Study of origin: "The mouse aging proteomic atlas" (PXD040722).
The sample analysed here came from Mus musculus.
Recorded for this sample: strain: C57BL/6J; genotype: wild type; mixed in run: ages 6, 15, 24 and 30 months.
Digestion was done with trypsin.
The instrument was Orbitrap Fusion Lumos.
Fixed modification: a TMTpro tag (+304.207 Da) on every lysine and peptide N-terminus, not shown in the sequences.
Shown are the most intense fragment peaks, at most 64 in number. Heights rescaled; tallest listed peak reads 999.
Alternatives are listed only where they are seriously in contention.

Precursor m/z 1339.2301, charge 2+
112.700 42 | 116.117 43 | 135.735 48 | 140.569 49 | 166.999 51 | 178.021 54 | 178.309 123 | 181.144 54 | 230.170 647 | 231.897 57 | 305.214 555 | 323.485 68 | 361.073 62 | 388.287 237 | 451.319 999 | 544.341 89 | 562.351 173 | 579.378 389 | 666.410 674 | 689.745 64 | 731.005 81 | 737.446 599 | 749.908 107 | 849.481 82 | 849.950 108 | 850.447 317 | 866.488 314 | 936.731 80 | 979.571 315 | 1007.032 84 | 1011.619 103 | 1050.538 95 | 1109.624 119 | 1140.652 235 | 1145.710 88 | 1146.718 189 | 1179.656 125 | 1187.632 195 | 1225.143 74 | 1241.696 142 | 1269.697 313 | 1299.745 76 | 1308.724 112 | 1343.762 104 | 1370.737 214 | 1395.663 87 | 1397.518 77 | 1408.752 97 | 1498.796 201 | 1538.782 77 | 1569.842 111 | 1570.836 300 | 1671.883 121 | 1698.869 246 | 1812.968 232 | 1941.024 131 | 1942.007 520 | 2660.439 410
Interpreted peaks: 305.214 [whole tag]; 451.319 [y1]; 562.351 [y2-NH3]; 579.378 [y2]; 666.410 [y3]; 737.446 [y4]; 749.908 [b7²⁺]; 849.950 [b9²⁺]; 866.488 [y5]; 979.571 [y6]; 1011.619 [b3]; 1140.652 [b4]; 1179.656 [y8]; 1241.696 [a5]; 1269.697 [b5]; 1370.737 [b6]; 1408.752 [y10]; 1498.796 [b7]; 1569.842 [b8]; 1698.869 [b9]; 1941.024 [b11]
Peptide call: Q[-17.0265]KYEETQAELEASQK (0.75)
Observed mass: 2676.446 Da